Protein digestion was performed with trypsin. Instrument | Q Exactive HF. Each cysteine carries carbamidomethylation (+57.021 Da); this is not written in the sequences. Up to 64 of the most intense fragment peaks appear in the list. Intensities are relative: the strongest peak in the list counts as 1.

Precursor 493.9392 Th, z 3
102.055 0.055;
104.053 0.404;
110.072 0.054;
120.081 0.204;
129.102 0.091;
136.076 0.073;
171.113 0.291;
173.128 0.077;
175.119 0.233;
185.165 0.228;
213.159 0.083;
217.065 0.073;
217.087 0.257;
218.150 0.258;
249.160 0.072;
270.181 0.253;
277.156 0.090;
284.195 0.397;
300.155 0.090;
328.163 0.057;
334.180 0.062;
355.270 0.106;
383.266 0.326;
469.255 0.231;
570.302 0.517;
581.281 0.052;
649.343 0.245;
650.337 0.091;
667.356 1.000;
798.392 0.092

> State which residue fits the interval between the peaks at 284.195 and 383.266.
Taking the difference yields 99.071, in agreement with valine (V), residue mass 99.068.

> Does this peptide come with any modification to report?
No, there is none to report.

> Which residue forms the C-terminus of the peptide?
Arginine (R).

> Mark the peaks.
- 175.12: y1 +R
- 469.26: y3 +FF
- 570.30: y4 +T
- 667.36: y5 +P
- 334.18: y5²⁺
- 798.39: y6 +M
- 171.11: b2 +IG
- 284.20: b3 +L
- 383.27: b4 +V
- 649.34: y5-H2O
- 650.34: y5-NH3
- 355.27: a4
- 185.17: LV-CO internal
- 213.16: LV internal
- 270.18: GLV internal
- 300.16: IAD internal
- 104.05: imm. M
- 120.08: imm. F

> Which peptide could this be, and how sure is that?
IGLVIADMPTFFR
How sure: 99%

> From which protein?
RgpFc protein (rgpFc, O82878), residues 410 to 422; it is shared, with other genes numbering 2.

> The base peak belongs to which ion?
The ion at m/z 667.356 is y5, corresponding to the last 5 residues (PTFFR), charge 1+.